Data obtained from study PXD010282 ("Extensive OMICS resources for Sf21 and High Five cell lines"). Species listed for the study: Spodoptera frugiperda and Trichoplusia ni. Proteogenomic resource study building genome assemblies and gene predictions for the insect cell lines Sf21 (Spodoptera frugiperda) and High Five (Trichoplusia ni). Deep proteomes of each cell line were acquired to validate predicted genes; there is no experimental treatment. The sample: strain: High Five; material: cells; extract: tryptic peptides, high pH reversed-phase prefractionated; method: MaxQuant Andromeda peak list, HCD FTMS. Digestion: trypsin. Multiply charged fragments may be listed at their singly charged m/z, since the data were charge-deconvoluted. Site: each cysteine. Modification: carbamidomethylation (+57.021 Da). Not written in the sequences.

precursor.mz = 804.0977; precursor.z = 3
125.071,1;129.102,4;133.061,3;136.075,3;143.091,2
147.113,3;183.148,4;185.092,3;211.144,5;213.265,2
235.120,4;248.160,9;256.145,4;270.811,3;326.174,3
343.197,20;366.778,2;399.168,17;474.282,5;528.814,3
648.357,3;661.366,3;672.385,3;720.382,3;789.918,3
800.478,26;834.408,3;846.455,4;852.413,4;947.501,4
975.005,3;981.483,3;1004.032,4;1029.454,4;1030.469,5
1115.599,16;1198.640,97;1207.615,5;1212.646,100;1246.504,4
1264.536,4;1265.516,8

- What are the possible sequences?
  1. GFLRPTKPWDPPANIEETITK 0.99

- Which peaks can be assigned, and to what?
  y1-H2O+ at 129.102; y1+ at 147.113; y2+ at 248.160; internal-PWD at 399.168; b4+ at 474.282; b11++ at 648.357; b6+ at 672.385; y6+ at 720.382; b7+ at 800.478; y8+ at 947.501; b17++ at 975.005; y10+ at 1115.599; b10+ at 1198.640; y11+ at 1212.646

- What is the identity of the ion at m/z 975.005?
  It is b17++ at m/z 975.005: the first 17 residues (GFLRPTKPWDPPANIEE), charge 2+.

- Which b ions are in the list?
  b4, b6, b7, b10, b11 and b17.